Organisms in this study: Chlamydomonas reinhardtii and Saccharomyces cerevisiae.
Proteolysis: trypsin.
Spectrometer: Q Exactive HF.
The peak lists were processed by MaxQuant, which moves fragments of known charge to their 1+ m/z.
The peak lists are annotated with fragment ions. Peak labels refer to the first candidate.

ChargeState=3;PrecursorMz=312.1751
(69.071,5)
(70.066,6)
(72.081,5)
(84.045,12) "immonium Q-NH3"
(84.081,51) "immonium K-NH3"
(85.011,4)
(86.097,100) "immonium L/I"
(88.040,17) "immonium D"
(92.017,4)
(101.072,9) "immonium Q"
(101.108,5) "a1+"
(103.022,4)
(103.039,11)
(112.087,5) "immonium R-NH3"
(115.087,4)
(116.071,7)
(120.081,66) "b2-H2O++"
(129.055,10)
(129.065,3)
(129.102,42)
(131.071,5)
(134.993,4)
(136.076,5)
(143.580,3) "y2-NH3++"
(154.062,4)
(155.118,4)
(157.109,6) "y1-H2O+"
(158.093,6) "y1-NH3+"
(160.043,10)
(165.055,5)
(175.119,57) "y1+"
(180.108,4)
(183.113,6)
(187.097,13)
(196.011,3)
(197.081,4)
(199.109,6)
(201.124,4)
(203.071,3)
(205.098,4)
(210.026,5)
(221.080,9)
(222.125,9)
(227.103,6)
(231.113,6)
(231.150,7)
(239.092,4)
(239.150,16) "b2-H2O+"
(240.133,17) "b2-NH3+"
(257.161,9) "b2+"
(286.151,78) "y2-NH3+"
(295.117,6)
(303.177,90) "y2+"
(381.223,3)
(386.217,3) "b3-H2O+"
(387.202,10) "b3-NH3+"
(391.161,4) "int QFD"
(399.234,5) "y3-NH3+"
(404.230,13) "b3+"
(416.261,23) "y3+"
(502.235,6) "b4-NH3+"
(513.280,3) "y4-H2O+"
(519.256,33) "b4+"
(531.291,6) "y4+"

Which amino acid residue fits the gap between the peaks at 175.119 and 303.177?
The gap is 128.058, which matches glutamine (Q), residue mass 128.059.

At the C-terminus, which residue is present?
Arginine, i.e. R.

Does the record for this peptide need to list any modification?
The answer is no.

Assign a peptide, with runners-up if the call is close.
KQFDLQR
Confidence in the match: almost certain

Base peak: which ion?
That peak, m/z 86.097, is immonium L/I: the immonium ion of leucine or isoleucine.